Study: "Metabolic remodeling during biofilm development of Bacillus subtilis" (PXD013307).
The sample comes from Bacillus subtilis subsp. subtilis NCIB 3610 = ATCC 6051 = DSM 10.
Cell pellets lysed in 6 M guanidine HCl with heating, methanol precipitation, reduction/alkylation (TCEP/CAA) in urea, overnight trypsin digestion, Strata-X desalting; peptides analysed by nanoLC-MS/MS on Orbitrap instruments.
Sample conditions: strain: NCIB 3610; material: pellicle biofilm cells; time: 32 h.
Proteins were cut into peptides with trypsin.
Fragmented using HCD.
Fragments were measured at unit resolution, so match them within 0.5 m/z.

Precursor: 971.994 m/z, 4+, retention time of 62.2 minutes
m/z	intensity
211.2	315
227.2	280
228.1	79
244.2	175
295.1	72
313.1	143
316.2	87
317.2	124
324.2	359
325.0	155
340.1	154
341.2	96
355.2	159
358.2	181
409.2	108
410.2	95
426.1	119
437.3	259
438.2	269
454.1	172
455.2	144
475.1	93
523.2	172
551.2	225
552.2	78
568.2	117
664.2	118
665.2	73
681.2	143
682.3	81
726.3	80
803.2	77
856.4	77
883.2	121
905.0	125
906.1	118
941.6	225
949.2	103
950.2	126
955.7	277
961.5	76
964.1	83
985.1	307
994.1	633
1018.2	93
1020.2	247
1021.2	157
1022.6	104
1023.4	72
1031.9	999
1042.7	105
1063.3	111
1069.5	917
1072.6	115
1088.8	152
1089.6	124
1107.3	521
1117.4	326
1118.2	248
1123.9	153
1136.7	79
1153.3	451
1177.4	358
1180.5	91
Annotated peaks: 856.4 = y14++, 1020.2 = y18++, 1088.8 = y19++ +H, 726.3 = y19+++, 1117.4 = y20++ +G, 358.2 = b4+, 568.2 = b6+ +PI, 681.2 = b7+ +L, 1022.6 = b10+ +LID, 340.1 = b4-H2O+, 438.2 = b5-NH3+, 551.2 = b6-NH3+, 664.2 = b7-NH3+, 244.2 = b3+ or y2-H2O+, 949.2 = y16++ or y26-H2O+++, 552.2 = b6-NH3+ isotope, 682.3 = b7+ isotope, 1023.4 = b10+ isotope
Interpretation: GDANPILLIDEDDVTAGHAASVGRVDPIQLYYLMSR
Certainty: 90%
Chemical formula: C170H270N46O56S
Backbone bonds with an ion: 8 of 35
Protein: Iron-sulfur cluster assembly protein SufD (sufD, O32165)
Location: 361-396
Protein's organism: Bacillus subtilis
Neutral mass: 3883.947 Da
Order not fixed by the main ion series: G1-N4, P5-I6, L8-D10, E11-A16, A19-V22, G23-R36